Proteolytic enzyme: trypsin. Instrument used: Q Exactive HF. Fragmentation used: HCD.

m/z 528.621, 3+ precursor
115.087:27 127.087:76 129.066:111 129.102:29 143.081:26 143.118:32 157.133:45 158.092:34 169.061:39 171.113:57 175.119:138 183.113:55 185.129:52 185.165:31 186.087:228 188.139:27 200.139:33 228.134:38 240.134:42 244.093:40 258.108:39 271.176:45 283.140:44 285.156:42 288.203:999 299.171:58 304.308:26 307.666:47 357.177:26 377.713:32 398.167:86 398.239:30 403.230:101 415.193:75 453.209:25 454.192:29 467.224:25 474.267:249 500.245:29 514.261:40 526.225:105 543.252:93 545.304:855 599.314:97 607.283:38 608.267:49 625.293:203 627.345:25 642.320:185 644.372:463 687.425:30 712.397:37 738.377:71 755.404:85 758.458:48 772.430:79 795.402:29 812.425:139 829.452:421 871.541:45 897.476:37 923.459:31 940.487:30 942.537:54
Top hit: GADK[+43.0058]QVIGQVAADLR
Chance of being right: 90%
Monoisotopic mass: 1582.8427 Da | Order not shown by the fragments: G1-A2
What each peak is:
115.087,AA-CO internal
129.066,b2
143.081,AA internal
143.118,IG-CO internal
158.092,y1-NH3
171.113,IG internal
175.119,y1
186.087,GQ internal
200.139,QV-CO internal
228.134,QV internal
244.093,b3
258.108,AAD internal
271.176,y2-NH3
285.156,GQV internal
288.203,y2
299.171,IGQ internal
357.177,VAAD internal
377.713,y7-H2O^2+
398.167,b4-NH3
398.239,QVIG internal
403.230,y3
415.193,b4
474.267,y4
514.261,DK[+43.0058]QV internal
526.225,b5-NH3
543.252,b5
545.304,y5
625.293,b6-NH3
627.345,y6-NH3
642.320,b6
644.372,y6
738.377,b7-NH3
755.404,b7
772.430,y7
795.402,b8-NH3
812.425,b8
829.452,y8
923.459,b9-NH3
940.487,b9
942.537,y9